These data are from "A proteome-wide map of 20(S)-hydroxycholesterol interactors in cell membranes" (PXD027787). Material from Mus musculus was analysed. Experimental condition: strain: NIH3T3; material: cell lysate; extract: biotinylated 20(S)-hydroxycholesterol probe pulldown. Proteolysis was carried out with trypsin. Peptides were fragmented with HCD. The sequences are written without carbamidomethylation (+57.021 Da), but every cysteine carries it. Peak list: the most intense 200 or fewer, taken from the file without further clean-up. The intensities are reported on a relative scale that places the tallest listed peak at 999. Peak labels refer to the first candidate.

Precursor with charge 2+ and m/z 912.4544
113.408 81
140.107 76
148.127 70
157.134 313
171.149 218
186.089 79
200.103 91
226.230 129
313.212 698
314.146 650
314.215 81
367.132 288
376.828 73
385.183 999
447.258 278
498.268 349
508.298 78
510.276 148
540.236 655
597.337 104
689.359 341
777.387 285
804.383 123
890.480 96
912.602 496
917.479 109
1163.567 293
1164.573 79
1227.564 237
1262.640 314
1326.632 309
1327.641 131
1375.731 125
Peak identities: y(6) at 689.359, y(7) at 804.383, y(8) at 917.479, y(10) at 1227.564, y(11) at 1326.632, b(2) at 200.103, b(3) at 314.146, b(4) at 385.183, b(5) at 498.268, b(6) at 597.337, y(10)-64 at 1163.567, y(11)-64 at 1262.640, y(12)-64 at 1375.731, internal NA at 186.089, internal AIVY at 447.258, y(10)-64 13C at 1164.573, y(11) 13C at 1327.641
Call: [Carbamyl]-GVNAIVYM[Oxidation]IDAADREK
ID confidence: 90%
Mods: carbamylation on the N-terminus and oxidation on M8 | Monoisotopic mass: 1822.8883 Da | Precursor error: +3.2 ppm | Matched intensity: 55% | Bonds covered: 8 of 15 | Protein match: ADP-ribosylation factor-like protein 8B (Arl8b, Q9CQW2) | Position in protein: 88-103 | Organism: Mus musculus